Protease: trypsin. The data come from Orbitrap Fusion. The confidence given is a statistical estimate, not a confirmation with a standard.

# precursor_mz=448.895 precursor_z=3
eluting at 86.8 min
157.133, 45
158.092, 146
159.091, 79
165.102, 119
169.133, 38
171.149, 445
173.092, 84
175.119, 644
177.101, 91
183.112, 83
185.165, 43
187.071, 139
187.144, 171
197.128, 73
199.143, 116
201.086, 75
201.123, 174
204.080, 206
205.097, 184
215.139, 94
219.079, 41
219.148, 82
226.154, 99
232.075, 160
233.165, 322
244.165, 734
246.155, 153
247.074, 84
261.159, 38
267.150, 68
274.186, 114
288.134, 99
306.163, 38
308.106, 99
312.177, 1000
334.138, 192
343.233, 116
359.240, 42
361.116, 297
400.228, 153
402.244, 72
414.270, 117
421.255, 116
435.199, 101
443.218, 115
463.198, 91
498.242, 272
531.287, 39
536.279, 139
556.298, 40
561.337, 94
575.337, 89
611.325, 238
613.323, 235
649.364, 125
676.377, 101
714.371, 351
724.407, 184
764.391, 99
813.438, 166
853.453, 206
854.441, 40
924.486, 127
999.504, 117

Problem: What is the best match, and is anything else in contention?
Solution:
1. LFC[Carbamidomethyl]AELLADHR (99%)

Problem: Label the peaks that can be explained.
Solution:
y1-NH3+	158.092
y1+	175.119
y3-H2O++	205.097
a2+	233.165
b2+	261.159
y5++	306.163
y2+	312.177
int C[Carbamidomethyl]AE	361.116
precursor-NH3+++	443.218
y4+	498.242
y5+	611.325
y6+	724.407
y7+	853.453
y8+	924.486
Likely co-fragmented peptide: VVFGEVTGIHMR, 3+, precursor 448.91. Ions: b2+ 199.143, y4+ 556.298, y5+ 613.323, y6+ 714.371, y7+ 813.438, y9+ 999.504